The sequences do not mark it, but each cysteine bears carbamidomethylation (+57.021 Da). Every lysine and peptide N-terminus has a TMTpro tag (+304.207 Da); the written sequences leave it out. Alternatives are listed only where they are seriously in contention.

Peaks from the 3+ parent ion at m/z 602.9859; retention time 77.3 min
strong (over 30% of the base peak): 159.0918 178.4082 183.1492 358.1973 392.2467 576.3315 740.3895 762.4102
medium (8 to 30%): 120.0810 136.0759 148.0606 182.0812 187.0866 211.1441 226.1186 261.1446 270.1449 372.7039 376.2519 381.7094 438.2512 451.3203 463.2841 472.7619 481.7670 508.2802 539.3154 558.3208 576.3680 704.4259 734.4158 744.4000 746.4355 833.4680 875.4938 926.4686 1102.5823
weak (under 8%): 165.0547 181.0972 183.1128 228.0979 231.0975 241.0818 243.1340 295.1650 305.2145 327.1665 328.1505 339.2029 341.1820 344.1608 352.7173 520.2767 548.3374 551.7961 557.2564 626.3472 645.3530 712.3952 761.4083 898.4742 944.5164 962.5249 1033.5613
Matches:
* SPSWISASVTEPLE, probability 99%
Formula: C75[13C]7H128N16[15N]2O27; Bonds covered: 9 of 13; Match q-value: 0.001; Species: Homo sapiens; Cleavage: one end was not made by the enzyme
Matched peaks: y1 at 148.0606, y2 at 261.1446, y3 at 358.1973, b1 at 392.2467, b3 at 576.3315, b4 at 762.4102, b5 at 875.4938, b6 at 962.5249, b7 at 1033.5613, y2-18 at 243.1340, b3-18 at 558.3208, b4-18 at 744.4000, b6-18 at 944.5164, b8-18 at 1102.5823, a3 at 548.3374, a4 at 734.4158, int(PL-28) at 183.1492, int(PL) at 211.1441, int(TE) at 231.0975, int(TEP) at 328.1505, immonium W at 159.0918, whole tag at 305.2145

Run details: The sample analysed here came from Homo sapiens. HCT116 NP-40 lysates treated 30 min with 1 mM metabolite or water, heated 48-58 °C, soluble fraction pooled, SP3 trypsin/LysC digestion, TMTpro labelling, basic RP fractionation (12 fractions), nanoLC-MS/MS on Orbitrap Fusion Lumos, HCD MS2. Digestion was done with trypsin. Peptides were fragmented with HCD and the spectra were recorded on Orbitrap Fusion Lumos.